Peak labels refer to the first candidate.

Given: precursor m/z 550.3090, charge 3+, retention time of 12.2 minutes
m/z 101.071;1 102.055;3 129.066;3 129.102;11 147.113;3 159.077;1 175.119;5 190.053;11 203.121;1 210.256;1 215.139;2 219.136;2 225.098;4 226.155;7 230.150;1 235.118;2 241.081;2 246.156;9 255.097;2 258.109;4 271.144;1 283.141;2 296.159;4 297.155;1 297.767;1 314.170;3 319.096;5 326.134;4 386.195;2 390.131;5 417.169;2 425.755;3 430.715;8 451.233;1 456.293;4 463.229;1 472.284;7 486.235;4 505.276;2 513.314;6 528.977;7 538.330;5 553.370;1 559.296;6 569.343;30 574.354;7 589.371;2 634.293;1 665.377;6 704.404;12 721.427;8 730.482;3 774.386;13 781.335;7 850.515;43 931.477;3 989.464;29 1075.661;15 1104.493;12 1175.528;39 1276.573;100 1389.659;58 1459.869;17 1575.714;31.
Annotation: 147.113 y1 +K, 850.515 y7, 1075.661 y9 +PK, 538.330 y9++, 1459.869 y13, 190.053 b1 +(+42.01)-M(+15.99), 319.096 b2 +E, 390.131 b3 +A, 129.102 y1-H2O, 721.427 y13-H2O++, 255.097 b2-CH4SO, 326.134 b3-CH4SO, 528.977 precursor-CH4SO+++, 102.055 imm. E
First choice: (+42.01)-M(+15.99)EAIAPKPHKELVK (prob. 0.90)
Calculated mass: 1647.9018 Da
Precursor mass error: +2.0 ppm
Share of listed intensity explained: 23%
From protein: Eukaryotic translation initiation factor 3 subunit H (CHLRE_16g676314v5, A8JBC8)
Organism: Chlamydomonas reinhardtii
Neutral mass: 1647.905 Da
Probably mixed in: AGELTADEAREEEAR [z=3] - 129.066 b2, 175.119 y1, 246.156 y2, 258.109 b3, 989.464 y8, 1104.493 y9, 1175.528 y10, 1276.573 y11, 1389.659 y12, 1575.714 y14

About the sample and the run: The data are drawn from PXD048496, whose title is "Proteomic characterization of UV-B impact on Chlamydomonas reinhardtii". The biological material was derived from Chlamydomonas reinhardtii. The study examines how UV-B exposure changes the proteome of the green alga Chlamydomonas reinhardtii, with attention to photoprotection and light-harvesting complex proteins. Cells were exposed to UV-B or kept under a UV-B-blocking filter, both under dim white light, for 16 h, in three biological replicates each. Conditions of this sample: material: cells, membrane-enriched pellet; treatment: UV-B; time: 16 h; medium: High Salt Medium. Enzymatic digestion was performed using trypsin. Spectra from Q Exactive HF.